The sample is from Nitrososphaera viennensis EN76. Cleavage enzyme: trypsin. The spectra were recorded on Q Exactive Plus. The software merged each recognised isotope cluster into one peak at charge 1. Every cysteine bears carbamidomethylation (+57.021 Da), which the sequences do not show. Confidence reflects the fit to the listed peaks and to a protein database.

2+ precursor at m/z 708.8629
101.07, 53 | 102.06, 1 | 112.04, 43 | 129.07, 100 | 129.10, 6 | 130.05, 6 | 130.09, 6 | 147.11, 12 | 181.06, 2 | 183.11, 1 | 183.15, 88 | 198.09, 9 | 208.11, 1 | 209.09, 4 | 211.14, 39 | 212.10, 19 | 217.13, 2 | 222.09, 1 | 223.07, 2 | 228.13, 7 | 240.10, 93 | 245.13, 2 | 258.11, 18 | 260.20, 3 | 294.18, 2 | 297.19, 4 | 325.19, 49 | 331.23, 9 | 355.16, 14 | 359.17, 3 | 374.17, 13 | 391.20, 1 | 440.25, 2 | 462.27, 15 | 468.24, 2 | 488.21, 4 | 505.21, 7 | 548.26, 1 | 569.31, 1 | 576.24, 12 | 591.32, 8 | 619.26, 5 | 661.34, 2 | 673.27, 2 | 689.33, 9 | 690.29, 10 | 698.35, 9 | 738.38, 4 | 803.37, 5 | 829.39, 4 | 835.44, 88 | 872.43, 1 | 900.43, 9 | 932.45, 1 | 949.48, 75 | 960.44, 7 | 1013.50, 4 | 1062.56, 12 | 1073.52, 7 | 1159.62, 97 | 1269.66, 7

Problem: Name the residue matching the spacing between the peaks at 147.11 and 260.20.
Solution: The gap equals 113.09 and corresponds to leucine or isoleucine (L/I), which has a residue mass of 113.08.

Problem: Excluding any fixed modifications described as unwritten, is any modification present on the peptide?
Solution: Yes, report acetylation on the N-terminus.

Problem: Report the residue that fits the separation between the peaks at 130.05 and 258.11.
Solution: For a gap of 128.06, the match is glutamine (Q), with residue mass 128.06.

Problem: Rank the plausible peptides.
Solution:
1. [+42.0106]-SQPINPFEMALK (confidence 99%)

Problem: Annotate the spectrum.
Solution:
m/z 101.07: imm Q
m/z 102.06: a1
m/z 129.10: y1-18
m/z 130.05: b1
m/z 130.09: y1-17
m/z 147.11: y1
m/z 183.15: PI-28 internal
m/z 211.14: PI internal
m/z 212.10: NP internal
m/z 217.13: PF-28 internal
m/z 228.13: IN internal
m/z 240.10: b2-18
m/z 245.13: PF internal
m/z 258.11: b2
m/z 260.20: y2
m/z 325.19: PIN internal
m/z 331.23: y3
m/z 355.16: b3
m/z 359.17: NPF internal
m/z 374.17: PFE internal
m/z 440.25: a4
m/z 462.27: y4
m/z 468.24: b4
m/z 488.21: NPFE internal
m/z 505.21: PFEM internal
m/z 569.31: PINPF internal
m/z 576.24: PFEMA internal
m/z 591.32: y5
m/z 661.34: b6-18
m/z 689.33: PFEMAL internal
m/z 698.35: PINPFE internal
m/z 738.38: y6
m/z 835.44: y7
m/z 932.45: y8-17
m/z 949.48: y8
m/z 1062.56: y9
m/z 1159.62: y10
m/z 1269.66: y11-18

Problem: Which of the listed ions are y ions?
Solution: y1, y2, y3, y4, y5, y6, y7, y8, y9 and y10.